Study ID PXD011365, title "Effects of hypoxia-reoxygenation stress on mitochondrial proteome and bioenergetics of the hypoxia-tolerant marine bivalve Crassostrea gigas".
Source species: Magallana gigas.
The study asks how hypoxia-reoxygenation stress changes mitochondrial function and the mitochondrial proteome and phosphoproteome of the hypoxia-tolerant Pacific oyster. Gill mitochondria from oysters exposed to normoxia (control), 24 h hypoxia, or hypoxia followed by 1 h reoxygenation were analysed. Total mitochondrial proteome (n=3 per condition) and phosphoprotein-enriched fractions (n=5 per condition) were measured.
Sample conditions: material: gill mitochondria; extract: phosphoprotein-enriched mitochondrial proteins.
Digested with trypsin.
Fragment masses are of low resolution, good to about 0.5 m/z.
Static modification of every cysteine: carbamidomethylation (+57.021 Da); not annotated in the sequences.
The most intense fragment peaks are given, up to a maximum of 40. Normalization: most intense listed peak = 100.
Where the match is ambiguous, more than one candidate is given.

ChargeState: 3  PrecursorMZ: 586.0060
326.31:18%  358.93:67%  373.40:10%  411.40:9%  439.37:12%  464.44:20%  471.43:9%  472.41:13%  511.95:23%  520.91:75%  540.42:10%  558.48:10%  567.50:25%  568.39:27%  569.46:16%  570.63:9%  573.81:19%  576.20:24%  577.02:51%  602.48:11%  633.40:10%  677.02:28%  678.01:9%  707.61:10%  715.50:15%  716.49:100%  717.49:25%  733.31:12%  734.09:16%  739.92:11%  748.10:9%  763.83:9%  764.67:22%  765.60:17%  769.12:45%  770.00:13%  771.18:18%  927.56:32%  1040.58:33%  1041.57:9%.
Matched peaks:
y4 472.41
y6 +PF 716.49
y6++ 358.93
b9 927.56
b9++ 464.44
b10 +I 1040.58
b10++ 520.91
y5-NH3 602.48
b10-H2O++ 511.95
b14-H2O++ 734.09
y6 isotope 717.49
b10 isotope 1041.57
ID: LLNTGTVEVIPFTVPR
P(correct): 90%
Chemical formula: C81H134N20O23; Intensity explained: 47%; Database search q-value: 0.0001; Neutral mass: 1754.996 Da; Stretches of unproven order: L1-V9, P11-F12, T13-R16